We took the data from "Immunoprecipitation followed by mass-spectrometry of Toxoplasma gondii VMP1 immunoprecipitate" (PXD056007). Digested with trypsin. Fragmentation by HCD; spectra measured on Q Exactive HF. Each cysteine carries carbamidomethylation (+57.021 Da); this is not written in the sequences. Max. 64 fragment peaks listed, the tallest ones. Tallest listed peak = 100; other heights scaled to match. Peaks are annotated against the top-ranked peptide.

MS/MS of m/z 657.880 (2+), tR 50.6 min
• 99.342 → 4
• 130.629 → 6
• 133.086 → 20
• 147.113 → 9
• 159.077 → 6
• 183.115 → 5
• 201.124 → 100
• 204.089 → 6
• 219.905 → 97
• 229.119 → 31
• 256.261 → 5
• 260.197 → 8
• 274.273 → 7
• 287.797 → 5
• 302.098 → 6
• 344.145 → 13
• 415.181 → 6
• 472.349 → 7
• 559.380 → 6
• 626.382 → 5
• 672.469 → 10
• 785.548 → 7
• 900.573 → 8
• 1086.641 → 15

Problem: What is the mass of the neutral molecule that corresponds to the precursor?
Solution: 1313.745 Da, obtained as 2 × (m/z − 1.00728).

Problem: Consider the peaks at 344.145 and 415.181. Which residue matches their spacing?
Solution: Difference 71.036, in line with alanine (A) (residue mass 71.037).

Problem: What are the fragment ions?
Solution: 147.11 y_1; 260.20 y_2; 472.35 y_4; 559.38 y_5; 672.47 y_6; 785.55 y_7; 900.57 y_8; 1086.64 y_10; 229.12 b_2; 344.15 b_3; 415.18 b_4; 201.12 a_2; 302.10 int(DAD)

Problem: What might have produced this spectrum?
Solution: DLDADLLSLVLK (confidence 0.99)

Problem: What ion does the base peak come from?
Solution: m/z 201.124 represents a_2, namely the first 2 residues (DL), charge 1+, minus CO.

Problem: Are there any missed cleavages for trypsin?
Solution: None were missed.

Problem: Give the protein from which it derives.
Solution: DEAH-box RNA/DNA helicase, putative (BN1205_009850, B9QI34), residues 425 to 436.